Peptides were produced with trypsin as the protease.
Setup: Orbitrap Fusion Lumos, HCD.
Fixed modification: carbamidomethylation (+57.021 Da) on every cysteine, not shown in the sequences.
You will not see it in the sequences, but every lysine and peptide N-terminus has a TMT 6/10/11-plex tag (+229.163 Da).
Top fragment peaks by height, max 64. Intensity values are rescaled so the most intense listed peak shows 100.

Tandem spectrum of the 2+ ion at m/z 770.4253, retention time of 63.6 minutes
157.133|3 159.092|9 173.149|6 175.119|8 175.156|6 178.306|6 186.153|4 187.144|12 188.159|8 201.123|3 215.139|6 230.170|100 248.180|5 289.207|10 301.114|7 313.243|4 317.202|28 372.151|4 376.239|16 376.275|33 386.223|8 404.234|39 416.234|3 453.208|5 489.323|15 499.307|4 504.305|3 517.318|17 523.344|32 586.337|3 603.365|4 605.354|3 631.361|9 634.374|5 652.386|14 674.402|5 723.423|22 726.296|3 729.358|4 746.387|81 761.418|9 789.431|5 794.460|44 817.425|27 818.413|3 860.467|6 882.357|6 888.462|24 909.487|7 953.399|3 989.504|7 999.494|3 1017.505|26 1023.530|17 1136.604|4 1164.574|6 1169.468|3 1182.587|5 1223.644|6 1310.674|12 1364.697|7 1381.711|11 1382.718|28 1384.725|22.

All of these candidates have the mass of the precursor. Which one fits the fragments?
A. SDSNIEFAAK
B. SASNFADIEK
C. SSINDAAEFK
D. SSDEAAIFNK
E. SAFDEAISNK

C: SSINDAAEFK. b and y ions matched in the spectrum: 6 for A, 4 for B, 18 for C, 6 for D and 4 for E.

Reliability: high, 99%
Annotated peaks:
230.17  whole tag
746.39  b(5)
794.46  y(5)
404.23  b(2)
376.28  y(1)
523.34  y(2)
317.20  b(1)
817.43  b(6)
1017.51  b(8)
888.46  b(7)
723.42  y(4)
517.32  b(3)
1023.53  y(7)
376.24  a(2)
489.32  a(3)
652.39  y(3)
289.21  a(1)
631.36  b(4)
761.42  precursor-H2O 2+
386.22  b(2)-H2O
909.49  y(6)
301.11  int NDA
989.50  a(8)
1223.64  y(9)
1164.57  b(9)
860.47  a(7)
634.37  y(3)-H2O
789.43  a(6)
1136.60  y(8)
603.37  a(4)
499.31  b(3)-H2O
729.36  b(5)-NH3
372.15  int NDAA
999.49  b(8)-H2O
201.12  int SI